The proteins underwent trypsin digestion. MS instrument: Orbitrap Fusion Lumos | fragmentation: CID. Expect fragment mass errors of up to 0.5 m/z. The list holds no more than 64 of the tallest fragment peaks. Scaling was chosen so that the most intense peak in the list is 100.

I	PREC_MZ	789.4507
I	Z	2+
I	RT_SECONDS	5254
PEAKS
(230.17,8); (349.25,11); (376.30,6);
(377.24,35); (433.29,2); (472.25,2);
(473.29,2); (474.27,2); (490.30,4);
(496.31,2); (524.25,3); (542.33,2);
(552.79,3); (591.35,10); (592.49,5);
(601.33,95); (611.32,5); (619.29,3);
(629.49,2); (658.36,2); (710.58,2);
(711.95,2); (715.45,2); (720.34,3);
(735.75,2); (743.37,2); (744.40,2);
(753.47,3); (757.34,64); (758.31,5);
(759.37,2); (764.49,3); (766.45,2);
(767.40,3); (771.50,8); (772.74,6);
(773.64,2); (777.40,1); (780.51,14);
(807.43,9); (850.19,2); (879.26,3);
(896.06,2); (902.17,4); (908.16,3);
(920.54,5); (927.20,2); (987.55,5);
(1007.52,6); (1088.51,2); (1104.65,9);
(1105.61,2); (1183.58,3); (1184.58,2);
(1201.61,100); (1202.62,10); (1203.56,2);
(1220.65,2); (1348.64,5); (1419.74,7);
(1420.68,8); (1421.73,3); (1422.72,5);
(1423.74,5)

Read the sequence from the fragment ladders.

Taking the precursor at m/z 789.4507 with its charge of 2+, we get a neutral mass of 1576.887 Da.

y series read C-terminus first; origin at water plus a proton (19.018):
y1 376.30: +357.28 = K(+229.16)
y2 490.30: +114.00 = N
y3 591.35: +101.05 = T
y4 720.34: +128.99 = E
y5 807.43: +87.09 = S
y6 920.54: +113.11 = L/I
y7 1007.52: +86.98 = S
y8 1104.65: +97.13 = P
y9 1201.61: +96.96 = P
Last y ion to MH+: 376.28 = F with the terminal +229.16

b series | from N-terminus | start H+ (1.007):
b1 377.24: +376.23 = F with the terminal +229.16
b2 474.27: +97.03 = P
b4 658.36: +184.09 = a gap consistent with A + L/I, or P + S
b5 771.50: +113.14 = L/I
b7 987.55: +216.05 = a gap consistent with D + T, or E + S
From the final b ion to the full peptide (MH+, water subtracted): 572.33 = a gap, left open

Match = (+229.16)-FPPSLSETNK(+229.16), mass (calc.) = 1576.887 Da. Note that the steps do not separate L from I.

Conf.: confident
Identified fragments:
349.25,a1
376.30,y1
377.24,b1
472.25,y2-H2O
474.27,b2
490.30,y2
552.79,y8++
591.35,y3
601.33,y9++
658.36,b4
720.34,y4
753.47,b5-H2O
771.50,b5
780.51,prec-H2O++
807.43,y5
920.54,y6
987.55,b7
1007.52,y7
1104.65,y8
1105.61,y8 M+1
1183.58,y9-H2O
1201.61,y9